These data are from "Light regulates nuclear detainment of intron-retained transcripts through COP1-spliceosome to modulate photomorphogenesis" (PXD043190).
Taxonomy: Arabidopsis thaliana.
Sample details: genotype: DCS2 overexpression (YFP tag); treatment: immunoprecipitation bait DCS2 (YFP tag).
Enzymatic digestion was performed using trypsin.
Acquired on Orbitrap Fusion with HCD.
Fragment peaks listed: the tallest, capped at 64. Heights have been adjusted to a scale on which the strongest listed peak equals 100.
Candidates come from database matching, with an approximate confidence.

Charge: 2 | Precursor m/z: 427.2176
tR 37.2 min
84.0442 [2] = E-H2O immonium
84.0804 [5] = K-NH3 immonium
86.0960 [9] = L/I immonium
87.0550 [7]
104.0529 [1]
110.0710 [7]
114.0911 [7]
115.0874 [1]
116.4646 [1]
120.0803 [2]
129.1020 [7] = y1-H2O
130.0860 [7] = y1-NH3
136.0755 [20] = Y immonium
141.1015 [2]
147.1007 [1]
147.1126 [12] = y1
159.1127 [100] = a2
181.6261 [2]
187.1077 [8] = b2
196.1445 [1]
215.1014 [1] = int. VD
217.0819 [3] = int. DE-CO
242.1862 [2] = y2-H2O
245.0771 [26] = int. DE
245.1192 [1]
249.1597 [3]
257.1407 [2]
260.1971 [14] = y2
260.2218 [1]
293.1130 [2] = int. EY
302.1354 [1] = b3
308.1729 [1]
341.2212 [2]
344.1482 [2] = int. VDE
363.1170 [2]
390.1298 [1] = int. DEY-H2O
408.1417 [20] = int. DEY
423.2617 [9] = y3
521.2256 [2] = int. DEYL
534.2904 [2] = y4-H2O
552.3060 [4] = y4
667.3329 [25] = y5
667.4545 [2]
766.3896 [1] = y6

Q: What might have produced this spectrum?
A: SVDEYLK
Chance of being right: 99%

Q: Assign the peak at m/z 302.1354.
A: The signal at m/z 302.1354 is annotated b3: the first 3 residues (SVD), charge 1+.

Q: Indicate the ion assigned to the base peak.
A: The peak at m/z 159.1127 belongs to a2, i.e. the first 2 residues (SV), charge 1+, minus CO.

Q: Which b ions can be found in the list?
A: b2 and b3.